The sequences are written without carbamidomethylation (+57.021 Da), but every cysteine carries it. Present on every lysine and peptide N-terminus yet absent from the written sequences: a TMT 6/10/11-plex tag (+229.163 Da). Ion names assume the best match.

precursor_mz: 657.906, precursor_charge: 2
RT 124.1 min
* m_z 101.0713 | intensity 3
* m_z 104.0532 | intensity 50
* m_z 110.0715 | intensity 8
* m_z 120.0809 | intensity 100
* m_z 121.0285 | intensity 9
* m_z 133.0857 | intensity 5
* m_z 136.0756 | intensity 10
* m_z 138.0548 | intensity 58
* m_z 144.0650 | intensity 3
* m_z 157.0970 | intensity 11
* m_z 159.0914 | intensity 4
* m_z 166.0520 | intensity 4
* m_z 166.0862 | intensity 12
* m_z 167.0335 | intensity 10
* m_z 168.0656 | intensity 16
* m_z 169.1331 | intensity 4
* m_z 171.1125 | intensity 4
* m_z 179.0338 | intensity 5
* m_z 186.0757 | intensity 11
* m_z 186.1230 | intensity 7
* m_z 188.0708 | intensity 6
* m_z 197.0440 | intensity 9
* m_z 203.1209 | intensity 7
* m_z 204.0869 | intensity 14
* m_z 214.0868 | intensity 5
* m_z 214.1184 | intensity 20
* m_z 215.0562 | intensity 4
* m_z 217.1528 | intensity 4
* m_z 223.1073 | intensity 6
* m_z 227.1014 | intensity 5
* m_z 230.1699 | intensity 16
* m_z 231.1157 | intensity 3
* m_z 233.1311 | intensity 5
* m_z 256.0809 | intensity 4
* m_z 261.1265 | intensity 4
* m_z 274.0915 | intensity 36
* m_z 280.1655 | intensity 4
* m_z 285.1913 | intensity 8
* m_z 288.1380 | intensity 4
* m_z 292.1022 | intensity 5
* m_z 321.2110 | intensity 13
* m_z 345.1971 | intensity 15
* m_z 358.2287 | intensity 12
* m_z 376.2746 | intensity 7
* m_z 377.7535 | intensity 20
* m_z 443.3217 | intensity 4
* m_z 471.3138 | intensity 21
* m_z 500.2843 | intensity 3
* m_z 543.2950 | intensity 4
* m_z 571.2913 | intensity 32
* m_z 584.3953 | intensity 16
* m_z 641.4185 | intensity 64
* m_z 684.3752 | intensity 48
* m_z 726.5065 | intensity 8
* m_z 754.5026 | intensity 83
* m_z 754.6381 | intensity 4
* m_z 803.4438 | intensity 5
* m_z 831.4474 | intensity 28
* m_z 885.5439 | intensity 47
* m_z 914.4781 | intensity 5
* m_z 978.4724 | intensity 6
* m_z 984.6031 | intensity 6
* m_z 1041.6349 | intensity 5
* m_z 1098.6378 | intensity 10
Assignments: y2 (217.1528), b2 (358.2287), b3 (471.3138), b4 (584.3953), b5 (641.4185), b6 (754.5026), b7 (885.5439), b8 (984.6031), b9 (1041.6349), a3 (443.3217), a6 (726.5065), internal-VGG (214.1184), internal-MVG (288.1380), imm M (104.0532), whole tag (230.1699)
Ranking:
1) GAIIGLMVGGVV: 99%
Intensity explained: 37% | Bonds covered: 9 of 11 | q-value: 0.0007 | Precursor neutral mass: 1313.797 Da | Termini: one end was not made by the enzyme

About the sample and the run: The sample material stems from Canis lupus familiaris. Recorded for this sample: material: cerebrospinal fluid. Digestion of the proteins employed trypsin. Mass spectrometer: Q Exactive Plus.